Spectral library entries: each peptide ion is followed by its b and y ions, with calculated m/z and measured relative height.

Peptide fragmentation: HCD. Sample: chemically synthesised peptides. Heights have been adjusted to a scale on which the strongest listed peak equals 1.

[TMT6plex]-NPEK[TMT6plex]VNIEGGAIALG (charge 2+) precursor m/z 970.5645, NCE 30
mz 876.506, relInt 1.00, id b13++
mz 784.446, relInt 0.97, id b11++
mz 840.988, relInt 0.83, id b12++
mz 748.927, relInt 0.28, id b10++
mz 691.906, relInt 0.27, id b8++
mz 933.048, relInt 0.25, id b14++
mz 344.213, relInt 0.22, id b1
mz 627.385, relInt 0.12, id b7++
mz 720.417, relInt 0.08, id b9++
mz 570.308, relInt 0.05, id b3
mz 189.123, relInt 0.04, id y2
mz 927.566, relInt 0.04, id b4
mz 1026.635, relInt 0.03, id b5
mz 1140.678, relInt 0.03, id b6
mz 1253.762, relInt 0.03, id b7
mz 1382.804, relInt 0.03, id b8
mz 1596.916, relInt 0.03, id y14
mz 373.245, relInt 0.02, id y4

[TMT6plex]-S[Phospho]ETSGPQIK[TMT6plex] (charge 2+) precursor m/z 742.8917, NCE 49
mz 376.276, relInt 1.00, id y1
mz 489.360, relInt 0.36, id y2
mz 397.169, relInt 0.17, id b1
mz 771.493, relInt 0.16, id y5
mz 714.471, relInt 0.15, id y4
mz 617.418, relInt 0.06, id y3
mz 858.525, relInt 0.04, id y6

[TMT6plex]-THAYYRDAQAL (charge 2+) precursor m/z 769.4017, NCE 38
mz 331.218, relInt 1.00, id b1
mz 568.788, relInt 0.92, id b7++
mz 668.336, relInt 0.80, id b9++
mz 468.277, relInt 0.70, id b2
mz 539.314, relInt 0.68, id b3
mz 1207.585, relInt 0.64, id y10
mz 1070.526, relInt 0.59, id y9
mz 702.377, relInt 0.51, id b4
mz 604.296, relInt 0.50, id y10++
mz 999.489, relInt 0.38, id y8
mz 703.854, relInt 0.30, id b10++
mz 836.426, relInt 0.21, id y7
mz 132.102, relInt 0.20, id y1
mz 511.274, relInt 0.17, id b6++
mz 865.441, relInt 0.17, id b5
mz 673.363, relInt 0.16, id y6
mz 433.224, relInt 0.13, id b5++
mz 203.139, relInt 0.12, id y2
mz 1335.664, relInt 0.04, id b9
mz 1136.569, relInt 0.03, id b7

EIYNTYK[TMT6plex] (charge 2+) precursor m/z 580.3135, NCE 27
mz 539.339, relInt 1.00, id y2
mz 376.276, relInt 0.73, id y1
mz 640.387, relInt 0.65, id y3
mz 754.430, relInt 0.50, id y4
mz 243.134, relInt 0.42, id b2
mz 917.493, relInt 0.31, id y5
mz 459.250, relInt 0.14, id y5++
mz 406.197, relInt 0.09, id b3
mz 621.288, relInt 0.08, id b5
mz 520.240, relInt 0.06, id b4
mz 377.718, relInt 0.03, id y4++